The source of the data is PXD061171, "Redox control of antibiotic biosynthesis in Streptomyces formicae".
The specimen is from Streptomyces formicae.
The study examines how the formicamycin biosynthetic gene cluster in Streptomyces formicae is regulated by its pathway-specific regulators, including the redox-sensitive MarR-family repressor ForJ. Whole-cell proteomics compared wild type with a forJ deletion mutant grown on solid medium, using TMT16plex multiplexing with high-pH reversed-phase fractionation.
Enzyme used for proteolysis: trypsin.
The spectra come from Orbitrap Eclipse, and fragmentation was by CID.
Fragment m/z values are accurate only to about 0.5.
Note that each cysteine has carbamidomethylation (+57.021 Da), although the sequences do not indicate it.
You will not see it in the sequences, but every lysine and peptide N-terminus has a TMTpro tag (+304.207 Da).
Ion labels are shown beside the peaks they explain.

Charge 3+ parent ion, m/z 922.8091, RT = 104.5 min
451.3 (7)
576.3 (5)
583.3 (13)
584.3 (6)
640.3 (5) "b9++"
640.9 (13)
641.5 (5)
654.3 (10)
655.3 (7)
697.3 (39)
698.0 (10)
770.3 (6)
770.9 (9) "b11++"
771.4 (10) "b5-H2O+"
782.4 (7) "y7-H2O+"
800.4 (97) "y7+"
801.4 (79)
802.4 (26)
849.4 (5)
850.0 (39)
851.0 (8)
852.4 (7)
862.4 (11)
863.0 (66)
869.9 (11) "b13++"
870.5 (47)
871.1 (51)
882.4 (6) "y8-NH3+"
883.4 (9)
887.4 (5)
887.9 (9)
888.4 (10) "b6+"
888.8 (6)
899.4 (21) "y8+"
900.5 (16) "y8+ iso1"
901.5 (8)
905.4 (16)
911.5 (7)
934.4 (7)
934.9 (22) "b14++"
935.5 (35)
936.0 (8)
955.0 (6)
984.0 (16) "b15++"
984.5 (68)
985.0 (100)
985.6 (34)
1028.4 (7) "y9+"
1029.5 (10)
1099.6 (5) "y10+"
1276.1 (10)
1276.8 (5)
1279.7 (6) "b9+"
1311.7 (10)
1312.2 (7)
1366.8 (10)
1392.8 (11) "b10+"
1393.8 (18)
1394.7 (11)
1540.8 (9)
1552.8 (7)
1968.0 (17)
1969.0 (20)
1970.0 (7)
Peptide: AVSLNVEDFIFQAEVPQEEVAQ (fairly confident, 90%)
Molecular formula: C118[13C]7H193N27[15N]2O41; Theoretical neutral mass: 2765.4084 Da; Mass error: -1.1 ppm; Matched intensity: 22%; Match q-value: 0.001; Protein's organism: Streptomyces formicae; Observed mass: 2765.405 Da; Cleavage: one end was not made by the enzyme; Residues whose order the peaks leave open: A1-V6, E7-F9, P16-Q22